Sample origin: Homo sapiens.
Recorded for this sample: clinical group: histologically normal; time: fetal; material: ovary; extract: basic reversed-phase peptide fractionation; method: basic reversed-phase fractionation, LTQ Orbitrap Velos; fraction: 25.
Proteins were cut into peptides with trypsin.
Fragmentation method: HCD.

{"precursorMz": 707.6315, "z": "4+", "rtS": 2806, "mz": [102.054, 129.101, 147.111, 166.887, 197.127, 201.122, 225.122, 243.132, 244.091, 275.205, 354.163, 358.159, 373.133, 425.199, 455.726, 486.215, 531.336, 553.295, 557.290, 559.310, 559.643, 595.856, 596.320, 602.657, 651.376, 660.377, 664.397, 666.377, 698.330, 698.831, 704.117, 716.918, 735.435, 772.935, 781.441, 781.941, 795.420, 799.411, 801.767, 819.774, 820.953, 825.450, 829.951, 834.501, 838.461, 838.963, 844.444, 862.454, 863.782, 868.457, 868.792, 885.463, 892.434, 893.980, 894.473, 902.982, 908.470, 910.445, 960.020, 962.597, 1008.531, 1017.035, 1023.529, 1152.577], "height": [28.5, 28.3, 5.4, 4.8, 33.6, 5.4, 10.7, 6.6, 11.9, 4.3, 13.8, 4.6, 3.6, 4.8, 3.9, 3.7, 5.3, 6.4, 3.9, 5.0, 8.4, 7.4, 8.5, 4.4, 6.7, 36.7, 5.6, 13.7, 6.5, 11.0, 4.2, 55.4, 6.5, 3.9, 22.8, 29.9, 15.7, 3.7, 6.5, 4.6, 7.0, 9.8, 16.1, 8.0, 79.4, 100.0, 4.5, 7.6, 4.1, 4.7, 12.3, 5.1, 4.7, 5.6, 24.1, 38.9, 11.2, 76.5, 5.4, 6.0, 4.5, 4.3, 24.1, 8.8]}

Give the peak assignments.
147.111	y1 +K
275.205	y2 +K
664.397	y5 +FEI
735.435	y6 +A
834.501	y7 +V
962.597	y8 +K
531.336	y9^2+ +V
595.856	y10^2+ +E
660.377	y11^2+ +E
716.918	y12^2+ +I
781.441	y13^2+ +E
838.461	y14^2+ +N
559.310	y14^3+
902.982	y15^2+ +E
1017.035	y17^2+ +DL
801.767	y20^3+ +KIE
825.450	y21^3+ +A
868.457	y22^3+ +E
225.122	b2 +(pyro)-QI
354.163	b3 +E
425.199	b4 +A
553.295	b5 +K
666.377	b6 +I
795.420	b7 +E
910.445	b8 +D
455.726	b8^2+
1023.529	b9 +L
1152.577	b10 +E
698.330	b12^2+ +NE
129.101	y1-H2O
651.376	y11-H2O^2+
829.951	y14-NH3^2+
893.980	y15-H2O^2+
1008.531	y17-NH3^2+
892.434	b8-H2O
197.127	a2
243.132	int. IE
244.091	int. EN
358.159	int. IED
373.133	int. ENE
486.215	int. LENE
102.054	E immonium
559.643	y14^3+ iso1
698.831	b12^2+ iso1
781.941	y13^2+ iso1
838.963	y14^2+ iso1
868.792	y22^3+ iso1

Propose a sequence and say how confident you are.
(pyro)-QIEAKIEDLENEIEEVKVAFEIKK (prob. 0.99)

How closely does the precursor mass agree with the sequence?
Error in ppm: +2.3 (calculated m/z 707.6298).